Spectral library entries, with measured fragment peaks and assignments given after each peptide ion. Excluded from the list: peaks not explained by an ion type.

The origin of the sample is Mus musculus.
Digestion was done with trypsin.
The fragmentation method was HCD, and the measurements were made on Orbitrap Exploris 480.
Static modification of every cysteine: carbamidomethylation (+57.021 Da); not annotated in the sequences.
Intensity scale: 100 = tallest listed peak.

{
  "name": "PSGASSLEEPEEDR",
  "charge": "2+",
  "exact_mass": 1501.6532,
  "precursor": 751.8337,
  "m_z": [157.10,175.12,185.09,216.10,224.10,242.11,285.16,290.15,313.15,382.17,400.18,419.19,469.20,487.21,572.30,582.29,600.30,645.28,711.34,729.34,742.83,774.33,858.38,885.36,903.37,1016.46,1085.48,1103.49,1190.52,1261.55,1318.58,1405.61],
  "y": [33,26,39,7,13,33,23,14,51,9,24,8,8,9,12,12,15,100,7,18,33,58,23,11,95,47,7,79,94,19,67,65],
  "label": ["a2","y1","b2","int(SGA)","b3-H2O","b3","a4","y2","b4","b5-H2O","b5","y3","b6-H2O","b6","a7","b7-H2O","b7","y5","b8-H2O","b8","precursor-H2O++","y6","b9","y7-H2O","y7","y8","y9-H2O","y9","y10","y11","y12","y13"]
}
Confidence: 99%